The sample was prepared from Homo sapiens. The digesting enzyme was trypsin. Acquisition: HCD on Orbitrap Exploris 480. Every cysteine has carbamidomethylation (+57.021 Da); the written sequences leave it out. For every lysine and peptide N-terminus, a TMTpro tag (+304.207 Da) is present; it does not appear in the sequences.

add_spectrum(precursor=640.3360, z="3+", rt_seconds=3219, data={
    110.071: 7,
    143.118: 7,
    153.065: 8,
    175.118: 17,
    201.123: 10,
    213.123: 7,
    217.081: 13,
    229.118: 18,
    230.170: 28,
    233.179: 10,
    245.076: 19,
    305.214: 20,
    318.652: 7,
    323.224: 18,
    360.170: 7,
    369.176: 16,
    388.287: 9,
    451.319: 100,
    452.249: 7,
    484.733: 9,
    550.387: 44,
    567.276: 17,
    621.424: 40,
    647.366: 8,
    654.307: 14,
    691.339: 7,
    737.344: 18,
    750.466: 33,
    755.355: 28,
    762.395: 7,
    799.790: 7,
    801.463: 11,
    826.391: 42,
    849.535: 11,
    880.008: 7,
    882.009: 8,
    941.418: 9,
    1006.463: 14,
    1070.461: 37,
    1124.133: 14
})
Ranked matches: {"M[+15.9949]DSTAN[+0.9840]EVEAVK": 0.99}
PTMs: oxidation on M1 and deamidation on N6; Elemental formula: C68[13C]14H137N15[15N]4O30S; Calculated mass: 1917.9851 Da; Bond coverage: 11 of 11; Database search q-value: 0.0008; From protein: Protein disulfide-isomerase (P4HB, P07237); Residues: 425-436; Protein's organism: Homo sapiens
Ions assigned: {"int. EV-CO": 201.123, "int. N[+0.9840]E-CO": 217.081, "int. EV": 229.118, "int. N[+0.9840]E": 245.076, "tag ion": 305.214, "y1": 451.319, "b1": 452.249, "y2": 550.387, "b2": 567.276, "y3": 621.424, "b3": 654.307, "b4-H2O": 737.344, "y4": 750.466, "b4": 755.355, "b5-CH4SO": 762.395, "b5": 826.391, "y5": 849.535, "b6": 941.418, "b7-CH4SO": 1006.463, "b7": 1070.461}